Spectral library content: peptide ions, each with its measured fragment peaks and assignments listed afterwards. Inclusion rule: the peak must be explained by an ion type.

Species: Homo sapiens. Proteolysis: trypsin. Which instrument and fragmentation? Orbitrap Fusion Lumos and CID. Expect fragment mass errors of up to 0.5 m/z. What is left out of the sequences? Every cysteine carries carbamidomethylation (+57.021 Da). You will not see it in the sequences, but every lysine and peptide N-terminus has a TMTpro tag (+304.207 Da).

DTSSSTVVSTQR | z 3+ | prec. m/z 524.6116
m/z: 303.3; Int: 5 [y2] | m/z: 345.4; Int: 3 [y6^2] | m/z: 404.4; Int: 12 [y3]
m/z: 433.4; Int: 16 [b6-H2O^2] | m/z: 482.9; Int: 100 [y9^2] | m/z: 491.6; Int: 83 [y4 or b7^2]
m/z: 541.4; Int: 37 [b8^2] | m/z: 584.9; Int: 27 [b9^2] | m/z: 590.3; Int: 61 [y5]
m/z: 591.4; Int: 9 [y5 iso1] | m/z: 689.6; Int: 8 [y6]
Est. probability: 99%

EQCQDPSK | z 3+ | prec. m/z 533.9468
m/z: 318.6; Int: 100 [y3^2] | m/z: 376.1; Int: 24 [y4^2] | m/z: 426.0; Int: 15 [b4^2]
m/z: 434.3; Int: 8 [b1] | m/z: 451.5; Int: 21 [y1] | m/z: 483.6; Int: 92 [b5^2]
m/z: 528.2; Int: 9 [prec-H2O^3] | m/z: 538.4; Int: 10 [y2] | m/z: 562.4; Int: 14 [b2]
m/z: 617.6; Int: 11 [y3-H2O] | m/z: 635.4; Int: 58 [y3] | m/z: 636.4; Int: 7 [y3 iso1]
m/z: 722.6; Int: 23 [b3] | m/z: 750.6; Int: 12 [y4] | m/z: 850.6; Int: 12 [b4]
m/z: 965.5; Int: 45 [b5] | m/z: 966.6; Int: 7 [b5 iso1]
Est. probability: 99%

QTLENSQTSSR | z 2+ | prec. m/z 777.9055
m/z: 433.4; Int: 22 [b1] | m/z: 450.4; Int: 8 [y4] | m/z: 534.3; Int: 9 [b2]
m/z: 619.4; Int: 4 [a3] | m/z: 647.4; Int: 17 [b3] | m/z: 665.3; Int: 8 [y6]
m/z: 762.4; Int: 10 [y7-NH3] | m/z: 769.2; Int: 100 [prec-H2O^2] | m/z: 890.5; Int: 12 [b5]
m/z: 908.5; Int: 18 [y8] | m/z: 977.5; Int: 6 [b6] | m/z: 1021.4; Int: 14 [y9]
m/z: 1105.6; Int: 11 [b7] | m/z: 1122.6; Int: 38 [y10] | m/z: 1206.7; Int: 5 [b8]
m/z: 1380.7; Int: 3 [b10]
Est. probability: 99%

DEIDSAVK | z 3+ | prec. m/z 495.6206
m/z: 275.9; Int: 8 [y2^2] | m/z: 354.8; Int: 2 [y4^2] | m/z: 423.9; Int: 5 [b5-H2O^2]
m/z: 432.9; Int: 8 [b5^2] | m/z: 451.4; Int: 81 [y1] | m/z: 452.6; Int: 8 [y1 iso1]
m/z: 459.4; Int: 80 [b6-H2O^2] | m/z: 468.5; Int: 76 [b6^2] | m/z: 509.0; Int: 8 [b7-H2O^2]
m/z: 518.0; Int: 100 [b7^2] | m/z: 549.4; Int: 3 [b2] | m/z: 550.5; Int: 51 [y2]
m/z: 551.6; Int: 5 [y2 iso1] | m/z: 777.4; Int: 2 [b4] | m/z: 846.4; Int: 2 [b5-H2O]
m/z: 917.4; Int: 2 [b6-H2O] | m/z: 935.7; Int: 11 [b6]
Est. probability: 99%